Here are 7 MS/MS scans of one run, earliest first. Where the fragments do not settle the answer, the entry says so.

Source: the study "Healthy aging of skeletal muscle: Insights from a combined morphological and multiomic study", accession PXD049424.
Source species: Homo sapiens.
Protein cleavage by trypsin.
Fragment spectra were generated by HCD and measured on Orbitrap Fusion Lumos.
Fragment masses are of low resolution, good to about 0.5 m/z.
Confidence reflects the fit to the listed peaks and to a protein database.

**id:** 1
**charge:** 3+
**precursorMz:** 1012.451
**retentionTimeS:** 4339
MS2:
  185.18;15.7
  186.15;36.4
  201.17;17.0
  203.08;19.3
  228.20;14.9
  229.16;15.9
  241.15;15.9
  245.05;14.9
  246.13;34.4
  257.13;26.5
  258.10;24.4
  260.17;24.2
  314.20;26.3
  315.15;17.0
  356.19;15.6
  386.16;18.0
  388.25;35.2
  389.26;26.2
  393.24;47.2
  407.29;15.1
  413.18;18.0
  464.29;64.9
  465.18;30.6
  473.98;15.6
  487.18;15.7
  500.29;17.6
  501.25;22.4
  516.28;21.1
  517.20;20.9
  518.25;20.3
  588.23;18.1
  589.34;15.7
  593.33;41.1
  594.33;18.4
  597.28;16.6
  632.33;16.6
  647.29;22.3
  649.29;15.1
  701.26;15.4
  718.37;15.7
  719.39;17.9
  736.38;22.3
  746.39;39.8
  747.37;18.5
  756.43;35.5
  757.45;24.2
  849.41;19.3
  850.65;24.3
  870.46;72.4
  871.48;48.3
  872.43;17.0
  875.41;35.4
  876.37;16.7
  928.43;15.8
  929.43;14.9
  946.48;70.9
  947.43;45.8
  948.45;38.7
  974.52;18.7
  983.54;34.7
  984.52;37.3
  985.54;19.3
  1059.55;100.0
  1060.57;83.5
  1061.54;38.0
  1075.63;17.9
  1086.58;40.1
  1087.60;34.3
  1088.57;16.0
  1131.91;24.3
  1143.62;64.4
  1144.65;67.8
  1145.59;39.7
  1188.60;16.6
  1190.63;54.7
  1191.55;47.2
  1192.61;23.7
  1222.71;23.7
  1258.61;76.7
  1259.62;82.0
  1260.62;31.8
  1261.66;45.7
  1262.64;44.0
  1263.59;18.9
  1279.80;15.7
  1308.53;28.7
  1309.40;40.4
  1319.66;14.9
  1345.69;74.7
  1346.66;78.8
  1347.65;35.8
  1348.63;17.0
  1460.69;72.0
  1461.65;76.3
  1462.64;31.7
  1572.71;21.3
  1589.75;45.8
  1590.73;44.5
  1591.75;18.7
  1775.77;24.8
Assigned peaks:
246.13: y(2)
393.24: y(3)
464.29: y(4)
593.33: y(5)
756.43: y(6)
870.46: y(7)
983.54: y(8)
1086.58: y(9)
1143.62: y(10)
1258.61: y(11)
1345.69: y(12)
1460.69: y(13)
1589.75: y(14)
1259.62: y(23)++
260.17: b(2)
647.29: b(5)
746.39: b(6)
875.41: b(7)
946.48: b(8)
473.98: b(8)++
1059.55: b(9)
1190.63: b(10)
1261.66: b(11)
228.20: y(2)-H2O
229.16: y(2)-NH3
1572.71: y(14)-NH3
850.65: y(15)-H2O++
500.29: b(4)-H2O
501.25: b(4)-NH3
928.43: b(8)-H2O
718.37: a(6)
594.33: y(5) isotope
747.37: b(6) isotope
871.48: y(7) isotope
876.37: b(7) isotope
947.43: b(8) isotope
1060.57: b(9) isotope
1087.60: y(9) isotope
1191.55: b(10) isotope
1262.64: b(11) isotope
1346.66: y(12) isotope
1461.65: y(13) isotope
1590.73: y(14) isotope
Top hit: MKEEEVEALMAGQEDSN[+0.9840]GCINYEAFVK
Est. probability: 0.70
Also possible: MKEEEVEALMAGQEDSNGCIN[+0.9840]YEAFVK - 0.15
Protein's organism: Homo sapiens; Measured neutral mass: 3034.331 Da

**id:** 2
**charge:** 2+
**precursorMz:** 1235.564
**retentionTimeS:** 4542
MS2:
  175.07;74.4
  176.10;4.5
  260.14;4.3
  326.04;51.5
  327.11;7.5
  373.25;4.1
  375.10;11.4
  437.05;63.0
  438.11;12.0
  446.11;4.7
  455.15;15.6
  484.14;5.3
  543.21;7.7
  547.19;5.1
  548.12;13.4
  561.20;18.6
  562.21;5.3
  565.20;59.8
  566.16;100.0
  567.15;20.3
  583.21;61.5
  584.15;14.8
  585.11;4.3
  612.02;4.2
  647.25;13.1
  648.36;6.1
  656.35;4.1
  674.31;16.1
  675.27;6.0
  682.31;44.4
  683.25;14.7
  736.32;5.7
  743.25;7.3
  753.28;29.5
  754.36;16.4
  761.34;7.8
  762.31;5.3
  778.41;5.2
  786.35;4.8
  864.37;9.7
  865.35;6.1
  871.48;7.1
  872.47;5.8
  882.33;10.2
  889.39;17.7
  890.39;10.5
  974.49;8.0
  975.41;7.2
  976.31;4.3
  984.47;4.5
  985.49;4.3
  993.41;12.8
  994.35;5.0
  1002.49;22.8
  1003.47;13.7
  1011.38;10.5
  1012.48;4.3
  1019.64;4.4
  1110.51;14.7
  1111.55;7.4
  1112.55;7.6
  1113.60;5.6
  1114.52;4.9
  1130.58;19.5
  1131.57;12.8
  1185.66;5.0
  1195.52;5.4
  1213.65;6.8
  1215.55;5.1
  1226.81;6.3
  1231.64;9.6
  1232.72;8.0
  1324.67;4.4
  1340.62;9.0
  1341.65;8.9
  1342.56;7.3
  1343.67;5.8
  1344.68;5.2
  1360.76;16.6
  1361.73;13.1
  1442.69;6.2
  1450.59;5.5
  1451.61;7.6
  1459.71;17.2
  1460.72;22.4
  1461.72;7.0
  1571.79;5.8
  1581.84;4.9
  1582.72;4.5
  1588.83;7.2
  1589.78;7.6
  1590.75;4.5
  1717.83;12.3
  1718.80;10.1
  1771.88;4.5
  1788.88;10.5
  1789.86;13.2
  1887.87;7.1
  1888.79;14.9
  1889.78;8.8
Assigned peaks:
175.07: y(1)
326.04: y(2)
455.15: y(3)
583.21: y(4)
682.31: y(5)
753.28: y(6)
882.33: y(7)
1011.38: y(8)
1110.51: y(9)
1340.62: y(11)
1581.84: y(13)
260.14: b(2)
375.10: b(3)
446.11: b(4)
561.20: b(5)
674.31: b(6)
761.34: b(7)
889.39: b(8)
1002.49: b(9)
1130.58: b(10)
1231.64: b(11)
1360.76: b(12)
1459.71: b(13)
1588.83: b(14)
1717.83: b(15)
1788.88: b(16)
1887.87: b(17)
437.05: y(3)-H2O
565.20: y(4)-H2O
736.32: y(6)-NH3
864.37: y(7)-H2O
993.41: y(8)-H2O
1450.59: y(12)-H2O
1451.61: y(12)-NH3
543.21: b(5)-H2O
656.35: b(6)-H2O
743.25: b(7)-H2O
871.48: b(8)-H2O
984.47: b(9)-H2O
1112.55: b(10)-H2O
1213.65: b(11)-H2O
1442.69: b(13)-NH3
1571.79: b(14)-NH3
1771.88: b(16)-NH3
974.49: a(9)
566.16: y(4)-NH3 or b(10)++
562.21: b(5) isotope
584.15: y(4) isotope
675.27: b(6) isotope
683.25: y(5) isotope
754.36: y(6) isotope
890.39: b(8) isotope
1003.47: b(9) isotope
1012.48: y(8) isotope
1111.55: y(9) isotope
1131.57: b(10) isotope
1232.72: b(11) isotope
1341.65: y(11) isotope
1361.73: b(12) isotope
1582.72: y(13) isotope
1589.78: b(14) isotope
1718.80: b(15) isotope
1789.86: b(16) isotope
Top hit: KMDADLSQLQTEVEEAVQEC[+47.9847]R
Est. probability: 0.40
Also possible: none in contention
Measured neutral mass: 2469.113 Da

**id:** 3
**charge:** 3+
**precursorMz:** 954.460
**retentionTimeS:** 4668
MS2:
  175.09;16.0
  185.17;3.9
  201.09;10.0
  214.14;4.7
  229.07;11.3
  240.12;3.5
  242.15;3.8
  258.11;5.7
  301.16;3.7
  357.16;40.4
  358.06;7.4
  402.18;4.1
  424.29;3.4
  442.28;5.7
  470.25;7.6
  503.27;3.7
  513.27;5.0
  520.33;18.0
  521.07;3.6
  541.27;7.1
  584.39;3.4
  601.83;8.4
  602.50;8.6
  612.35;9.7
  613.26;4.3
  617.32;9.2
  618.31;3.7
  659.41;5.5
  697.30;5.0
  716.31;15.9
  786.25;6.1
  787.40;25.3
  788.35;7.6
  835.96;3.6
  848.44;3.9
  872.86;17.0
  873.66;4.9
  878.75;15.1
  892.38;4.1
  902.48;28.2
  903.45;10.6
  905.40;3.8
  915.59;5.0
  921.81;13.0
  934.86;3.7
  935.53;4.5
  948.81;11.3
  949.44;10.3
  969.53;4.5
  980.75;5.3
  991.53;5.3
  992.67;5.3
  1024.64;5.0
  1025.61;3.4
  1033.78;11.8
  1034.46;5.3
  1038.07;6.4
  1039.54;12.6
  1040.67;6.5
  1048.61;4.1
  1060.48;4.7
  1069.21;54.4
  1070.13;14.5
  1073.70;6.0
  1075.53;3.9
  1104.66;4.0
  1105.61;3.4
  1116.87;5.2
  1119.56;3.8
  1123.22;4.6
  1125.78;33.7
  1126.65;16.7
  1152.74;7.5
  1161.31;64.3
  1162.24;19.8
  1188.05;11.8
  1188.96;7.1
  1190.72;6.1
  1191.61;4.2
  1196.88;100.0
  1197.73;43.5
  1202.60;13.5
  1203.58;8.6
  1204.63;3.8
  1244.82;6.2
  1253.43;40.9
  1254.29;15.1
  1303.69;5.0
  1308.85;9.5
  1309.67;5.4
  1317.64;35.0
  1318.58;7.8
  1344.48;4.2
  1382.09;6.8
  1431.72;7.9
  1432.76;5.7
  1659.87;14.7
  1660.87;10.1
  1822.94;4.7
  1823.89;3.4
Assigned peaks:
175.09: y(1)
503.27: y(4)
617.32: y(5)
787.40: y(7)
902.48: y(8)
1039.54: y(9)
520.33: y(9)++
1202.60: y(10)
601.83: y(10)++
1317.64: y(11)
659.41: y(11)++
848.44: y(14)++
969.53: y(16)++
1033.78: y(17)++
1069.21: y(18)++
1125.78: y(19)++
1161.31: y(20)++
1196.88: y(21)++
1253.43: y(22)++
878.75: y(23)+++
921.81: y(24)+++
229.07: b(2)
357.16: b(3)
470.25: b(4)
541.27: b(5)
612.35: b(6)
1431.72: b(13)
1659.87: b(15)
1822.94: b(16)
980.75: b(17)++
1038.07: b(18)++
1073.70: b(19)++
1123.22: b(20)++
201.09: a(2)
442.28: a(4)
1188.05: y(21)-NH3++ or y(21)-H2O++
948.81: parent-H2O+++
358.06: b(3) isotope
613.26: b(6) isotope
618.31: y(5) isotope
788.35: y(7) isotope
903.45: y(8) isotope
1040.67: y(9) isotope
1203.58: y(10) isotope
1318.58: y(11) isotope
1432.76: b(13) isotope
1660.87: b(15) isotope
1823.89: b(16) isotope
Top hit: VEQIAAIAQELNELDYHDAVNVNDR + a sodium ion in place of a proton (+21.982 Da) (site open)
Est. probability: 0.90
Also possible: none in contention
Protein's organism: Homo sapiens; Measured neutral mass: 2860.358 Da

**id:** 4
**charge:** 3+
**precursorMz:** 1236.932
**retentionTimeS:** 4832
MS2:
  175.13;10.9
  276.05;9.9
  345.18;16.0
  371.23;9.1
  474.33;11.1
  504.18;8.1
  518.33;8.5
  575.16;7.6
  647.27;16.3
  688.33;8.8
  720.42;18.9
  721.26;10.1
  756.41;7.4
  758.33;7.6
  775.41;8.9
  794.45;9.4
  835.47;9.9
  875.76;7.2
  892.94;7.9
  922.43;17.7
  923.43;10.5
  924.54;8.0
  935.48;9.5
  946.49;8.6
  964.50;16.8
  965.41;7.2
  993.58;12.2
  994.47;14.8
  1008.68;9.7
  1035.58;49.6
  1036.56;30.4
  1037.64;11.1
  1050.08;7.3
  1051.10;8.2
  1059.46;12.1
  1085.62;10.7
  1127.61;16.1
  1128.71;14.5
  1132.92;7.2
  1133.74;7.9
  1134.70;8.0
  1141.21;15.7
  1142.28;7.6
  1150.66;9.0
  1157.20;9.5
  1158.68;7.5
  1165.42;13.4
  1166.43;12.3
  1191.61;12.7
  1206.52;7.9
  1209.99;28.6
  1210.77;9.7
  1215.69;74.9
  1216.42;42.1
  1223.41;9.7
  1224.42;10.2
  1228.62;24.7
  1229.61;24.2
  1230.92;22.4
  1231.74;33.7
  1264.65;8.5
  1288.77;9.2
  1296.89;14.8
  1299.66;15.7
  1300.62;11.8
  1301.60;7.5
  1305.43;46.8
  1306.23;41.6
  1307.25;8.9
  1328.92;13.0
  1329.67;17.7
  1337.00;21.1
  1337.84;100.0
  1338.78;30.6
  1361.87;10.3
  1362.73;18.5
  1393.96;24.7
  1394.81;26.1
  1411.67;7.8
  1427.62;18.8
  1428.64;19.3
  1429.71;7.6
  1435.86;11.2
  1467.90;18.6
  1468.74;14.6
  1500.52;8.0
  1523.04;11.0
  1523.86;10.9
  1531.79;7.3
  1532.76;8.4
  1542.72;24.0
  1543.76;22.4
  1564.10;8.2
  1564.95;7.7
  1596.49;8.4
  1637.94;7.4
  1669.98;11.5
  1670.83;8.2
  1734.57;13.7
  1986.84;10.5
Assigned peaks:
175.13: y(1)
345.18: y(3)
474.33: y(4)
720.42: y(6)
835.47: y(7)
964.50: y(8)
1127.61: y(9)
1228.62: y(10)
1299.66: y(11)
1427.62: y(12)
1542.72: y(13)
1670.83: y(14)
892.94: y(15)++
993.58: y(17)++
1050.08: y(18)++
1085.62: y(19)++
1288.77: y(22)++
1337.00: y(23)++
1393.96: y(24)++
371.23: b(3)
518.33: b(4)
647.27: b(5)
775.41: b(6)
922.43: b(7)
1035.58: b(8)
946.49: y(8)-H2O
758.33: b(6)-NH3
1231.74: b(21)-H2O++
1428.64: b(24)-NH3++ or b(24)-H2O++
1230.92: parent-H2O+++
721.26: y(6) isotope
923.43: b(7) isotope
965.41: y(8) isotope
1036.56: b(8) isotope
1128.71: y(9) isotope
1300.62: y(11) isotope
1543.76: y(13) isotope
Top hit: KIEFEQFLPM[Oxidation]MQAISNNKDQATYEDFVEGLR isolated at M+1
Est. probability: 0.55
Also possible: KIEFEQFLPMM[Oxidation]Q[Deamidated]AISNNKDQATYEDFVEGLR - 0.15; KIEFEQFLPM[Oxidation]MQ[Deamidated]AISNNKDQATYEDFVEGLR - 0.10
Measured neutral mass: 3707.774 Da (M+1 peak)

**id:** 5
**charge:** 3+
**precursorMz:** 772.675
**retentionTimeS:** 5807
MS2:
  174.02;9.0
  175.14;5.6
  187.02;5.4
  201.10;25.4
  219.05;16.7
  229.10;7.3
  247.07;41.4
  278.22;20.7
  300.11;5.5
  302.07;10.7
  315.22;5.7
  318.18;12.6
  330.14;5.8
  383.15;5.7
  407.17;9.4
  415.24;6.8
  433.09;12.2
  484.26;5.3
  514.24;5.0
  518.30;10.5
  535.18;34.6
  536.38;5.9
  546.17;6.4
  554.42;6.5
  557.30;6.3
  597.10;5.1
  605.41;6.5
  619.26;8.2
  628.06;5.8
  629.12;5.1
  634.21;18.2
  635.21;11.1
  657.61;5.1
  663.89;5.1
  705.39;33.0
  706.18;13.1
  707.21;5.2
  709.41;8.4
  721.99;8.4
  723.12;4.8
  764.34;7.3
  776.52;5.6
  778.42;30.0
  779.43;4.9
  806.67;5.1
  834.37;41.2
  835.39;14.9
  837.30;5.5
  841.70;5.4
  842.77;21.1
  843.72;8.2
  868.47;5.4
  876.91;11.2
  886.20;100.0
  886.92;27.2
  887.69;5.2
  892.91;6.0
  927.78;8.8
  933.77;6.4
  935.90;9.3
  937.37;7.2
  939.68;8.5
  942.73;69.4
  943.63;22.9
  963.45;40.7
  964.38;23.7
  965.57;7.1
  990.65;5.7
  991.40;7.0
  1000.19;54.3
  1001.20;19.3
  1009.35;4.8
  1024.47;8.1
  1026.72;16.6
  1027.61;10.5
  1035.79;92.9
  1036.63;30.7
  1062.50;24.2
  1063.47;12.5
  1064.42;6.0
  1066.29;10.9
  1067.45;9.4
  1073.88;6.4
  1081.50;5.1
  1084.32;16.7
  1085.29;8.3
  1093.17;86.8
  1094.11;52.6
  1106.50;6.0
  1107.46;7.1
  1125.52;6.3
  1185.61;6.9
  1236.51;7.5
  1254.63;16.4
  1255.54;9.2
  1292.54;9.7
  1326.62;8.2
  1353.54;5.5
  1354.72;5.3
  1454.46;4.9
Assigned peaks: nothing assigned
Top hit: none found
Measured neutral mass: 2315.003 Da

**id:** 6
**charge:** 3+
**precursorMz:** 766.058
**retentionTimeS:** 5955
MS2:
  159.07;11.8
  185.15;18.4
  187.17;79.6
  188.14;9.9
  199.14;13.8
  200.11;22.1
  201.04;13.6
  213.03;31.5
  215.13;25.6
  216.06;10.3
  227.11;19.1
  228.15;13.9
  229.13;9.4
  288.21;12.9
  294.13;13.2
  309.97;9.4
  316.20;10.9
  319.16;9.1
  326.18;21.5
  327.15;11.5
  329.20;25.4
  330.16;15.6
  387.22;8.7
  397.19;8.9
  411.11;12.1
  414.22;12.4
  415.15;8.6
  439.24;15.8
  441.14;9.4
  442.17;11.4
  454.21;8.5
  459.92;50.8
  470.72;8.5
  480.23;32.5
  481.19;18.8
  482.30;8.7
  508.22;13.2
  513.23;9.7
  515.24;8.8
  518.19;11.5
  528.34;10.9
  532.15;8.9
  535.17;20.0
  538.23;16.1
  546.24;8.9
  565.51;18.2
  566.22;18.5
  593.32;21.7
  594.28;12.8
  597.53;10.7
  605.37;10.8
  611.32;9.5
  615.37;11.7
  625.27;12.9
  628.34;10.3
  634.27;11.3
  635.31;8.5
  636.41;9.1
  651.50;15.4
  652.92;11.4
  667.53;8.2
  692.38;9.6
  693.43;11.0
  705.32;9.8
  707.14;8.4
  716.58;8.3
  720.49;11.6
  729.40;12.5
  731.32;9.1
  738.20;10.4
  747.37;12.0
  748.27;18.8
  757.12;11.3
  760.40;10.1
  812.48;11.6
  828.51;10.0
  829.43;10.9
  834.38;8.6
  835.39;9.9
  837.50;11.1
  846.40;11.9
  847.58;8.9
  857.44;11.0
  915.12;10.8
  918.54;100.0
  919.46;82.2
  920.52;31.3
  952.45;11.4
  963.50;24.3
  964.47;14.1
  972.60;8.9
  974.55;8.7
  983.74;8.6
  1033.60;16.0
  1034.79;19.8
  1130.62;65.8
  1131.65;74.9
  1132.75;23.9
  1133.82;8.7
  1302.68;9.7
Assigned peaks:
294.13: y(2)
480.23: y(3)
593.32: y(4)
692.38: y(5)
918.54: y(7)
459.92: y(7)++
1033.60: y(8)
1130.62: y(9)
651.50: y(11)++
983.74: y(17)++
215.13: b(2)
329.20: b(3)
747.37: b(7)
846.40: b(8)
628.34: b(6)-H2O
729.40: b(7)-H2O
829.43: b(8)-NH3
187.17: a(2)
159.07: imm W
Top hit: TLNLTCTVFGNPDPEVIWFK isolated at M+2
Est. probability: 0.85
Also possible: none in contention
Protein's organism: Homo sapiens; Measured neutral mass: 2295.152 Da (M+2 peak)

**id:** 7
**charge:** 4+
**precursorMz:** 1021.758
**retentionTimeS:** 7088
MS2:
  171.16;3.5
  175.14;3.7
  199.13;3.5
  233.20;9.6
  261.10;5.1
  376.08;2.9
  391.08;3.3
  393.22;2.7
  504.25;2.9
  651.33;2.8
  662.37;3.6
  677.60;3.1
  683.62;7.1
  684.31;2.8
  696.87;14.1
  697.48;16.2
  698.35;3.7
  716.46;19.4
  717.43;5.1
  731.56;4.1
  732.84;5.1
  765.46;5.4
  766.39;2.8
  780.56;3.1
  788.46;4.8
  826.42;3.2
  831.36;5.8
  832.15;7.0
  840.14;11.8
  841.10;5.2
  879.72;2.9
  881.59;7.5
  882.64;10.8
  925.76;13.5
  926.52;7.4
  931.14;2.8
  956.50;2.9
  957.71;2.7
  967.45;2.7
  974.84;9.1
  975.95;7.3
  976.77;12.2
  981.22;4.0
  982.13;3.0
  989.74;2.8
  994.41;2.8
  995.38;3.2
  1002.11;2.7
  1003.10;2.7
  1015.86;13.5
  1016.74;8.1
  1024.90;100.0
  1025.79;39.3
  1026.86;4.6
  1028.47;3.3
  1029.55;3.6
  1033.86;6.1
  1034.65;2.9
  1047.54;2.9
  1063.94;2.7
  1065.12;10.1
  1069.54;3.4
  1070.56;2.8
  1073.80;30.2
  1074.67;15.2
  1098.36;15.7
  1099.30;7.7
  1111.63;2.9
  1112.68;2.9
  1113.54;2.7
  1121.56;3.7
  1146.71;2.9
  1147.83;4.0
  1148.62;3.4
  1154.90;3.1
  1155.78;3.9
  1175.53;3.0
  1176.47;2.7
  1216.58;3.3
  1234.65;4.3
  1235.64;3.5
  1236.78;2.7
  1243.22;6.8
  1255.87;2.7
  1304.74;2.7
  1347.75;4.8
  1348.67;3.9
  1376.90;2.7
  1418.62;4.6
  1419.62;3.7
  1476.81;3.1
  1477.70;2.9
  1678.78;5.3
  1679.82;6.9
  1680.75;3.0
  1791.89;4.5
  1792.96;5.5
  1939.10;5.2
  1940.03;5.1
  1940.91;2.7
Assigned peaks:
175.14: y(1)
716.46: y(6)
696.87: y(11)++
974.84: y(16)++
1024.90: y(17)++
1073.80: y(18)++
1304.74: y(22)++
261.10: b(2)
376.08: b(3)
651.33: b(5)
1121.56: b(9)
1234.65: b(10)
1347.75: b(11)
1476.81: b(12)
1678.78: b(14)
840.14: b(14)++
1791.89: b(15)
1939.10: b(16)
731.56: y(12)-H3PO4++
925.76: y(16)-H3PO4++
1015.86: y(17)-H2O++
1098.36: y(19)-H3PO4++
1255.87: y(22)-H3PO4++
1376.90: y(24)-H3PO4++
1216.58: b(10)-H2O
233.20: a(2)
717.43: y(6) isotope
1235.64: b(10) isotope
1348.67: b(11) isotope
1477.70: b(12) isotope
1679.82: b(14) isotope
1792.96: b(15) isotope
1940.03: b(16) isotope
Top hit: LFDQFFGEHLLESDLFPTSTSLS[Phospho]PFYLRPPSFLR
Est. probability: 0.95
Also possible: none in contention
Backbone bonds with an ion: 15 of 33; Protein's organism: Homo sapiens; Measured neutral mass: 4083.003 Da